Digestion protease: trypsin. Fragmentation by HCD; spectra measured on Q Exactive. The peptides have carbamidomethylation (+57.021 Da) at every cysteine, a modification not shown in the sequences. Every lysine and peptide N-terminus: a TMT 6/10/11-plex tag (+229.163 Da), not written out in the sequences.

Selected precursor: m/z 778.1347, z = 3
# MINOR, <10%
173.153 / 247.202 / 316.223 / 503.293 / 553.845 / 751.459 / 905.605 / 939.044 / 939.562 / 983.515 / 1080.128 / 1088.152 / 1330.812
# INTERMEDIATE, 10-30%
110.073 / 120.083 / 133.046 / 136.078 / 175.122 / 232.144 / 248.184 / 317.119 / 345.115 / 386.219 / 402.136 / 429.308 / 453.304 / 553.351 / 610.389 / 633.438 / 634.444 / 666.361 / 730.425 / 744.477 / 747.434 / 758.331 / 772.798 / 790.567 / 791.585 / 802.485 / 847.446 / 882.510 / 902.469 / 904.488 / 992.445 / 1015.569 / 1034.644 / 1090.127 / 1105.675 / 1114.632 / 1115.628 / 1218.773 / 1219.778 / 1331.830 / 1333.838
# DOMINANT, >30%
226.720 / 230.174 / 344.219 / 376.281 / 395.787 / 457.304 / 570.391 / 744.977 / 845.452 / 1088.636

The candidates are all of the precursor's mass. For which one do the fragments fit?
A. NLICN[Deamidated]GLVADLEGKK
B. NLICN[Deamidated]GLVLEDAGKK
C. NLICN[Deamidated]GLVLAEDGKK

C = NLICN[Deamidated]GLVLAEDGKK.

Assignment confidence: 99%
Peak labels: imm C(cam) = 133.046 | whole tag = 230.174 | a1 = 316.223 | b1 = 344.219 | y1 = 376.281 | y3^2 = 395.787 | a2 = 429.308 | y4^2 = 453.304 | b2 = 457.304 | y6^2 = 553.351 | y6^2 M+1 = 553.845 | b3 = 570.391 | b4 = 730.425 | y10^2 = 744.477 | y3 = 790.567 | b5 = 845.452 | b6 = 902.469 | y4 = 905.605 | b7 = 1015.569 | y5 = 1034.644 | y6 = 1105.675 | b8 = 1114.632 | y7 = 1218.773